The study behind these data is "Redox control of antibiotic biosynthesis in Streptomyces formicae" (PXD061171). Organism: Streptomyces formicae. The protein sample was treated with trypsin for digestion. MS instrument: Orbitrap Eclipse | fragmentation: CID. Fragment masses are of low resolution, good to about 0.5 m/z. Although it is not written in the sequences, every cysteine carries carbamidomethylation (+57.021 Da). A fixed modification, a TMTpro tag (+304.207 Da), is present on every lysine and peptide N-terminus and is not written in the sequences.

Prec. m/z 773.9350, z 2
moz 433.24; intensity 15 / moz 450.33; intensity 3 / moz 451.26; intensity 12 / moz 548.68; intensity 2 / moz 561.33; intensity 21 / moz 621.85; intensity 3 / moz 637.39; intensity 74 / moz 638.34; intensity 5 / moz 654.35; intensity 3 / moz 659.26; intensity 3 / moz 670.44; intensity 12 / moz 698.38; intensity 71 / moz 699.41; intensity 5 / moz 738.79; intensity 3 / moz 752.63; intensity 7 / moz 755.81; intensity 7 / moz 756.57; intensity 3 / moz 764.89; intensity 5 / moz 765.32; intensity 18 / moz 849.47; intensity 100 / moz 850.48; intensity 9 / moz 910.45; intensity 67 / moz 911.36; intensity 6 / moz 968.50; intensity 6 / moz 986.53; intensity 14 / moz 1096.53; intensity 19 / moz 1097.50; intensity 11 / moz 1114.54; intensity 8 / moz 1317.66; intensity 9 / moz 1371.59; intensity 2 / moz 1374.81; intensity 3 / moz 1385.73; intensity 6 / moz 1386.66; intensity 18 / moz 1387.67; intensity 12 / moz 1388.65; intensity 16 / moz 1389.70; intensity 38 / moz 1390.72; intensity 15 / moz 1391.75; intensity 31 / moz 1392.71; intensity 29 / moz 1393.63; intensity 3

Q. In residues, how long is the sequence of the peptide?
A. Residues: 7.

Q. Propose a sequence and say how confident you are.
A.
* QQHPDWK - very strong, 99%

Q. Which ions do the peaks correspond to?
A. 433.24 (b1); 451.26 (y1); 561.33 (b2); 637.39 (y2); 638.34 (y2 isotope); 670.44 (a3); 698.38 (b3); 699.41 (b3 isotope); 764.89 (p-H2O++); 849.47 (y4); 850.48 (y4 isotope); 910.45 (b5); 911.36 (b5 isotope); 968.50 (y5-H2O); 986.53 (y5); 1096.53 (b6); 1097.50 (b6 isotope); 1114.54 (y6)

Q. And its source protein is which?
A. Peptidase S8/S53 domain-containing protein (KY5_3092, A0A291Q8I4), residues 467 to 473 (not unique: other genes encoding it, 1).

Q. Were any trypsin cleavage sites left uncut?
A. Zero missed sites.

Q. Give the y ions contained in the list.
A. y1, y2, y4, y5 and y6.